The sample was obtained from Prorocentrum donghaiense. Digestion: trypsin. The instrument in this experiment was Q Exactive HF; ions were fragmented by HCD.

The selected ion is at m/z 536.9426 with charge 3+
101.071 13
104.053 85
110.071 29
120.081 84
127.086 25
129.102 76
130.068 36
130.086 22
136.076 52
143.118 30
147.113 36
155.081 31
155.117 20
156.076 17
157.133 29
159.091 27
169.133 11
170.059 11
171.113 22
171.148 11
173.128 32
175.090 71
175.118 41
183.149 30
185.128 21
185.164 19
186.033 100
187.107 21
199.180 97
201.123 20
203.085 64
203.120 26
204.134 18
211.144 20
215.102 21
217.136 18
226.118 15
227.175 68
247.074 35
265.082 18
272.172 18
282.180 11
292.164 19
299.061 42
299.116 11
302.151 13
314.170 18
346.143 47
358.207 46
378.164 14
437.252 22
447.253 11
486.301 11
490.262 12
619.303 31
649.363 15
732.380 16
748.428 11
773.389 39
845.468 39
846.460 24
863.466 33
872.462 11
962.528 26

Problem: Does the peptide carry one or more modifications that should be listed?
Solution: Nope.

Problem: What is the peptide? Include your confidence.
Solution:
- MAVMDVVDVYKPNK, probability 99%

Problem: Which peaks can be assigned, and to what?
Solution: 104.053 immonium M; 129.102 y1-H2O+; 130.086 y1-NH3+; 136.076 immonium Y; 147.113 y1+; 175.090 a2+; 203.085 b2+; 302.151 b3+; 314.170 int DVV; 346.143 int VMD; 358.207 y3+; 378.164 int DVY; 486.301 y4+; 649.363 y5+; 748.428 y6+; 863.466 y7+; 962.528 y8+